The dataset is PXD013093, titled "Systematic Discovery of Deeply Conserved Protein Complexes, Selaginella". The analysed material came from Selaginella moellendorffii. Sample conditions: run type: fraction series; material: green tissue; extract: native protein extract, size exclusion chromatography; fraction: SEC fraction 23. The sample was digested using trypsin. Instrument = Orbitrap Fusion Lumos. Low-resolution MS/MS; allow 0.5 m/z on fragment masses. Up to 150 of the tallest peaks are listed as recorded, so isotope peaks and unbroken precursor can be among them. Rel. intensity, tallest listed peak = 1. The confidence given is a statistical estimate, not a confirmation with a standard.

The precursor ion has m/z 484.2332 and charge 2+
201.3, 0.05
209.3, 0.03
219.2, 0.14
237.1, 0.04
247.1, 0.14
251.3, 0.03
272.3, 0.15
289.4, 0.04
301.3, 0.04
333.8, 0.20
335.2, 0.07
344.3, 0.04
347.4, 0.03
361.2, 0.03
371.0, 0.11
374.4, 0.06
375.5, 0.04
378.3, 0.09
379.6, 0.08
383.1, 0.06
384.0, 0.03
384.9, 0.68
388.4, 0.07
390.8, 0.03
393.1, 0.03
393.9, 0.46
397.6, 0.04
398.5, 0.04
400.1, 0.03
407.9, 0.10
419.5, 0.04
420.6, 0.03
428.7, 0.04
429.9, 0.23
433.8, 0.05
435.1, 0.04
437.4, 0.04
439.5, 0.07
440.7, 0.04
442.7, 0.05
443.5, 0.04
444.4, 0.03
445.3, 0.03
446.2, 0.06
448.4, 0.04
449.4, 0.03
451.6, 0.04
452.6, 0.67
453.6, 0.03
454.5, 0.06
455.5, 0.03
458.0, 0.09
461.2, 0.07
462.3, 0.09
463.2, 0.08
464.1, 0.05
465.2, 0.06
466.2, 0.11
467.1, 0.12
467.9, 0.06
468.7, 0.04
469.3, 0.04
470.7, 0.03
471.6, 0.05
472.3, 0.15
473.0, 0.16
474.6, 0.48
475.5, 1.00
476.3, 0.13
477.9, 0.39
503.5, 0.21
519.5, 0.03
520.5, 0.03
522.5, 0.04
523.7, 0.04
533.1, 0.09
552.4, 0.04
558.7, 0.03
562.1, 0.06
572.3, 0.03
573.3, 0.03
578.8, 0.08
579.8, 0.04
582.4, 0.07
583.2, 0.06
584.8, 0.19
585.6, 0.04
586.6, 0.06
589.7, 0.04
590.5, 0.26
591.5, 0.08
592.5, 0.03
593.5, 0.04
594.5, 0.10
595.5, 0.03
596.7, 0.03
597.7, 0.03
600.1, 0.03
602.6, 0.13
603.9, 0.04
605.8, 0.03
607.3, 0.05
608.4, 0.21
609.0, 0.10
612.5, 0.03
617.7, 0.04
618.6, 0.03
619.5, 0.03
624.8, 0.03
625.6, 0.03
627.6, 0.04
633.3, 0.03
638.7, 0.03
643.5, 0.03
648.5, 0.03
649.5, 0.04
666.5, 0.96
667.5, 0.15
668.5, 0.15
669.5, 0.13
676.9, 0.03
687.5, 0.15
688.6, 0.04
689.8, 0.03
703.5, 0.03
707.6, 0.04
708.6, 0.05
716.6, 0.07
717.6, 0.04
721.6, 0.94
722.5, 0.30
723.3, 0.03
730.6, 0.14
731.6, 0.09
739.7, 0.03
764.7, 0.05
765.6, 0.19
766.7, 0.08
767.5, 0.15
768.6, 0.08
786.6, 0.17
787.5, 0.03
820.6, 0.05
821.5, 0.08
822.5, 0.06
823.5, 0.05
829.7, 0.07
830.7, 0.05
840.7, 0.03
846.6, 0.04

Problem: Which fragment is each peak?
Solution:
590.5 y5
721.6 y6
247.1 b2
378.3 b3
821.5 b7
219.2 a2
475.5 prec-18^2+
591.5 y5 isotope
722.5 y6 isotope

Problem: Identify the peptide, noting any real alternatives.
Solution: {"M(+15.99)VMTDLNK": "95%"}

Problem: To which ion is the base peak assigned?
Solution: The signal at m/z 475.5 corresponds to prec-18^2+, namely the whole peptide after loss of water.

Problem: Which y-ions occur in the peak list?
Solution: y5 and y6.